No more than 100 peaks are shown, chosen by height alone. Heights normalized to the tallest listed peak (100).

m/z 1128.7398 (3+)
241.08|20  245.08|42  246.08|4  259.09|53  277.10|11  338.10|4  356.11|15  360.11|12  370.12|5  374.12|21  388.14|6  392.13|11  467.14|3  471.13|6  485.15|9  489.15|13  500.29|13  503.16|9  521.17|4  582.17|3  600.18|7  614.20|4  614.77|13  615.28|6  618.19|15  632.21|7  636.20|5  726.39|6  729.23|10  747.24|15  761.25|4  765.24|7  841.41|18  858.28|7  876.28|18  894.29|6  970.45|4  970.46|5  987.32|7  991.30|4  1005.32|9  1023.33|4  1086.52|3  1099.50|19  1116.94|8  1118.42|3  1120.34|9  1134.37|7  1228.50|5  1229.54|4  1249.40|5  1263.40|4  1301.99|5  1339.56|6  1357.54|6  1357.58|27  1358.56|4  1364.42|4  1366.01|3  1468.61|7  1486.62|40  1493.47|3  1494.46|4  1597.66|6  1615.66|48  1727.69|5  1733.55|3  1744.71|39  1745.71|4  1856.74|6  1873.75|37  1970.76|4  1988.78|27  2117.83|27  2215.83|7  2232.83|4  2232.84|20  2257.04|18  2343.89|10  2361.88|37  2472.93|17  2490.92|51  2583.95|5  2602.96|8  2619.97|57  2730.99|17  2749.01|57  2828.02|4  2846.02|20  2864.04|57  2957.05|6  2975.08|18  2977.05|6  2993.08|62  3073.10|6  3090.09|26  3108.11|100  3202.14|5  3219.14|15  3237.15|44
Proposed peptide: KKNEPEDEEEEEEEEDEDEEEEDEDEE (0.99)
Mods: none
Molecular formula: C131H190N30O75
Theoretical neutral mass: 3383.1976 Da
Error: -0.0 ppm
Backbone bonds with an ion: 22 of 26
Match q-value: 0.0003
Protein: High mobility group protein B2 (HMGB2, P26583)
Location: 183-209
Protein's organism: Homo sapiens
Measured neutral mass: 3383.198 Da
Peak annotations: 277.10 -> y2 +EE, 392.13 -> y3 +D, 521.17 -> y4 +E, 636.20 -> y5 +D, 765.24 -> y6 +E, 894.29 -> y7 +E, 1023.33 -> y8 +E, 500.29 -> b4, 726.39 -> b6 +PE, 841.41 -> b7 +D, 970.45 -> b8 +E, 1099.50 -> b9 +E, 614.77 -> b10 2+ +E, 1357.58 -> b11 +E, 1486.62 -> b12 +E, 1615.66 -> b13 +E, 1744.71 -> b14 +E, 1873.75 -> b15 +E, 1988.78 -> b16 +D, 2117.83 -> b17 +E, 2232.84 -> b18 +D, 1116.94 -> b18 2+, 2361.88 -> b19 +E, 2490.92 -> b20 +E, 2619.97 -> b21 +E, 2749.01 -> b22 +E, 2864.04 -> b23 +D, 2993.08 -> b24 +E, 3108.11 -> b25 +D, 3237.15 -> b26 +E, 259.09 -> y2-H2O, 374.12 -> y3-H2O, 503.16 -> y4-H2O, 618.19 -> y5-H2O, 747.24 -> y6-H2O, 876.28 -> y7-H2O, 1005.32 -> y8-H2O, 1134.37 -> y9-H2O, 1249.40 -> y10-H2O, 1493.47 -> y12-H2O, 1339.56 -> b11-H2O, 1468.61 -> b12-H2O, 1597.66 -> b13-H2O, 1727.69 -> b14-NH3, 1856.74 -> b15-NH3, 1970.76 -> b16-H2O, 2215.83 -> b18-NH3, 2343.89 -> b19-H2O, 2472.93 -> b20-H2O, 2602.96 -> b21-NH3, 1301.99 -> b21-NH3 2+, 2730.99 -> b22-H2O, 1366.01 -> b22-H2O 2+, 2846.02 -> b23-H2O, 2975.08 -> b24-H2O, 3090.09 -> b25-H2O, 3219.14 -> b26-H2O, 245.08 -> int ED, 360.11 -> int DED, 370.12 -> int EEE-H2O, 388.14 -> int EEE, 489.15 -> int EDED, 246.08 -> int ED 13C, 1745.71 -> b14 13C

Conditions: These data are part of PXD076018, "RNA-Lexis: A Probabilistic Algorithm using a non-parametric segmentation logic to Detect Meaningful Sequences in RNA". Sample organism: Homo sapiens. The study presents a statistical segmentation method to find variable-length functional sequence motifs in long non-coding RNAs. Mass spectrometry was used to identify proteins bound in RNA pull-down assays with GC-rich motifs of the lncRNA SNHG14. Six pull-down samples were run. The digest was prepared with trypsin. The data come from Orbitrap Exploris 480. Peaks come from MaxQuant's processed lists, in which most multiply charged fragments are given as 1+.